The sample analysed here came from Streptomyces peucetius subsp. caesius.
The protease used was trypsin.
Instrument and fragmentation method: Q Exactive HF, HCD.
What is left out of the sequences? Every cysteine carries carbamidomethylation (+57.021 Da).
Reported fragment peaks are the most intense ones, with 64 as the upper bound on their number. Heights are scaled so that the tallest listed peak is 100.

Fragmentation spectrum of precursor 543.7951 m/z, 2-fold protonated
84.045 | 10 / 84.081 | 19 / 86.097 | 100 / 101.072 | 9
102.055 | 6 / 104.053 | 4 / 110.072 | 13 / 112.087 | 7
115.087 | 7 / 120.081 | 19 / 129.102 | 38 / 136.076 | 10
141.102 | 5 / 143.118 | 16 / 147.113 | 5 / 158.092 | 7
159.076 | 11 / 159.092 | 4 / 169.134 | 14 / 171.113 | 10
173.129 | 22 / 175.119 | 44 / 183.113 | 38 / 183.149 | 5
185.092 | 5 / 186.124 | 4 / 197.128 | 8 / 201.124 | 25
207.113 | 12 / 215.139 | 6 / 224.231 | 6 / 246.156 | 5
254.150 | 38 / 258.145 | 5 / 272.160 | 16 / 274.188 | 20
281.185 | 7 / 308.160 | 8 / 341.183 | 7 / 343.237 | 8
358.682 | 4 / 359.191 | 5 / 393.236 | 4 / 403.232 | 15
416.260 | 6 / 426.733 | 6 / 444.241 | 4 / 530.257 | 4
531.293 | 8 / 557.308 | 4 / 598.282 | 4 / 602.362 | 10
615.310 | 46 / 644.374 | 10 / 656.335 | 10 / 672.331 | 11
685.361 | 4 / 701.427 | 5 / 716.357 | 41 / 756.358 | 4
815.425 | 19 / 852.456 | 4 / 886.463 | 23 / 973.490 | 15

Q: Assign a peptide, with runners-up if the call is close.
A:
#1 ISAVTPDEVR, probability 0.99

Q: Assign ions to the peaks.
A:
ion	m/z
y1	175.119
y2	274.188
y3	403.232
y5	615.310
y5^2+	308.160
y6	716.357
y6^2+	358.682
y7	815.425
y8	886.463
y9	973.490
b2	201.124
b3	272.160
y1-17	158.092
y5-17	598.282
b2-18	183.113
b3-18	254.150
a2	173.129
int. AV-28	143.118
int. SA	159.076
int. AV	171.113
int. SAV	258.145
int. SAVT	359.191
immonium E-18	84.045
immonium L/I	86.097
immonium E	102.055
immonium R-17	112.087

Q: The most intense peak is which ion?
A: Identity of m/z 86.097: immonium L/I - the immonium ion of leucine or isoleucine.